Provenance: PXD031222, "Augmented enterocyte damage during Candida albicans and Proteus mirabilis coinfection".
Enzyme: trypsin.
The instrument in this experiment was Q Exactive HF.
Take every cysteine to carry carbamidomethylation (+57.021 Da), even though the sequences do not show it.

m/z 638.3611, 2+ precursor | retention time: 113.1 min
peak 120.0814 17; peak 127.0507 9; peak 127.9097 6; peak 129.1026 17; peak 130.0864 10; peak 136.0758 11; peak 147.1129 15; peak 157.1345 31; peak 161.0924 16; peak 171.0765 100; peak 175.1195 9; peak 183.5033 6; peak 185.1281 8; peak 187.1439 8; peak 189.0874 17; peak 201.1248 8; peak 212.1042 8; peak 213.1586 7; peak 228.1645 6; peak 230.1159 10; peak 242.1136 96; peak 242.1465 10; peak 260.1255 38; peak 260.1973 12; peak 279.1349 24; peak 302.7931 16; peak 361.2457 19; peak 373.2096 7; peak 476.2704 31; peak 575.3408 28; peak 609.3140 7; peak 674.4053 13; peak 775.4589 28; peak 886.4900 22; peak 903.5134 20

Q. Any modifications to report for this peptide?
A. Nope.

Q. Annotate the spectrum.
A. 147.1129 = y1 +K, 260.1973 = y2 +L, 361.2457 = y3 +T, 476.2704 = y4 +D, 575.3408 = y5 +V, 674.4053 = y6 +V, 775.4589 = y7 +T, 903.5134 = y8 +Q, 189.0874 = b2 +TS, 260.1255 = b3 +A, 373.2096 = b4 +I, 129.1026 = y1-18, 130.0864 = y1-17, 886.4900 = y8-17, 171.0765 = b2-18, 242.1136 = b3-18, 161.0924 = a2, 157.1345 = int AI-28, 185.1281 = int AI, 201.1248 = int TV, 212.1042 = int QT-18, 230.1159 = int QT

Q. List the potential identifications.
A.
- TSAIQTVVDTLK (99%)

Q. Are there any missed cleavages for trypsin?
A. No.

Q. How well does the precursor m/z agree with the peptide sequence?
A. Against the calculated m/z of 638.3614, the error is -0.4 ppm.